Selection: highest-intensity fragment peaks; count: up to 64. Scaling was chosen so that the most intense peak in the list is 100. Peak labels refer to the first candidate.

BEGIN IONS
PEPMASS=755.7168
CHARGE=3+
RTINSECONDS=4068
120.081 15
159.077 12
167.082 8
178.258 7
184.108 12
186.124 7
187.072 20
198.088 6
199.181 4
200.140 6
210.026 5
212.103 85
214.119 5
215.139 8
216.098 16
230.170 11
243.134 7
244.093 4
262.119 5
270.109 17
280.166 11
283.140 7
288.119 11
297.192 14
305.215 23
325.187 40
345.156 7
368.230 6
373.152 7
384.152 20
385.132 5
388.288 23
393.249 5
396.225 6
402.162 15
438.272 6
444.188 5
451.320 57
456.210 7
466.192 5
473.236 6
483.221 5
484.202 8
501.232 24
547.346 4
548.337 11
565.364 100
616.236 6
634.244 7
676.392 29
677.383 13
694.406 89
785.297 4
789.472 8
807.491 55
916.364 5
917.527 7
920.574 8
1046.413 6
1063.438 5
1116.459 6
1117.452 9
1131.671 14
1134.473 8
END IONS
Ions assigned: 120.08: imm(F), 159.08: a2, 184.11: int PN-28, 186.12: int NV-28, 187.07: b2, 198.09: int TN-18, 212.10: int PN, 214.12: int NV, 215.14: int LE-28, 216.10: int TN, 243.13: int LE, 244.09: int EN, 262.12: int GGF, 270.11: b3-18, 283.14: int APN, 288.12: b3, 305.22: whole tag, 325.19: int PNI, 384.15: b4-18, 385.13: b4-17, 396.23: int APNI, 402.16: b4, 438.27: int PNIL, 451.32: y1, 473.24: a5, 483.22: b5-18, 484.20: b5-17, 501.23: b5, 548.34: y2-17, 565.36: y2, 676.39: y3-18, 677.38: y3-17, 694.41: y3, 785.30: b8-17, 789.47: y4-18, 807.49: y4, 916.36: b10, 920.57: y5, 1046.41: b11-17, 1063.44: b11, 1116.46: b12-18, 1117.45: b12-17, 1131.67: y7, 1134.47: b12
Candidates, best first:
1. DATNVGDEGGFAPNILENK(tmtpro) [very high, 99%]
Mods: a TMTpro tag on K19
Chemical formula: C91[13C]7H154N24[15N]2O35
Error: +1.8 ppm
Bond coverage: 12 of 18
Protein: Alpha-enolase (Eno1, P17182)
Residues: 203-221
Organism: Mus musculus
Observed mass: 2264.129 Da
Order taken from the database: D1-A2, G6-G10, P13-N14

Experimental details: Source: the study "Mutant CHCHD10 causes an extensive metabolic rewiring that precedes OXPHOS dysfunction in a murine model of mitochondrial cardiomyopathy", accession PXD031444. The biological source of the sample is Mus musculus. Experimental condition: material: heart. The enzyme used for digestion was trypsin. Mass spectrometer: Orbitrap Fusion Lumos. Fragmentation method: HCD.